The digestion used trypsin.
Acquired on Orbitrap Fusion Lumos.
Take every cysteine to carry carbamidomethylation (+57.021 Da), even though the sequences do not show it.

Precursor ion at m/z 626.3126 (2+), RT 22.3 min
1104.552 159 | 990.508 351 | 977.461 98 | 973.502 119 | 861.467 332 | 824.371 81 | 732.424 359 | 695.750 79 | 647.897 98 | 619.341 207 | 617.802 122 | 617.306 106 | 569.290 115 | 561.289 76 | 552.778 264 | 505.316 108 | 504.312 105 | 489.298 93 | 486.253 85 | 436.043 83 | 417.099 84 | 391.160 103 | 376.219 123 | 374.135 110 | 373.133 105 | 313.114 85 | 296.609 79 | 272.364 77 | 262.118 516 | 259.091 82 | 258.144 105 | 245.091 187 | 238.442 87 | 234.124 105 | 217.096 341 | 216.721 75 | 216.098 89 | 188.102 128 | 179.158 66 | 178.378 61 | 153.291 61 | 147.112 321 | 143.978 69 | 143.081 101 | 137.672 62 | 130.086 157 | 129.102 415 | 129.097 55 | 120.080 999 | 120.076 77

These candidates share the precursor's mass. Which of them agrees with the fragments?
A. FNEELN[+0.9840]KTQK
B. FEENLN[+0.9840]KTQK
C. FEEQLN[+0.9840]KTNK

The answer is A.

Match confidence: near certain, 99%
Marked peaks: y1 +K = 147.112, y3 +TQ = 376.219, y4 +K = 504.312, y5 +N[+0.9840] = 619.341, y6 +L = 732.424, y7 +E = 861.467, y8 +E = 990.508, y9 +N = 1104.552, y9++ = 552.778, b2 +FN = 262.118, b3 +E = 391.160, b8 = 977.461, y1-H2O = 129.102, y1-NH3 = 130.086, y2-NH3 = 258.144, b2-NH3 = 245.091, b3-NH3 = 374.135, a2 = 234.124, p-H2O++ = 617.306, p-NH3++ = 617.802, internal EE = 259.091, internal NEE = 373.133, internal ELN[+0.9840]K = 486.253, immonium F = 120.080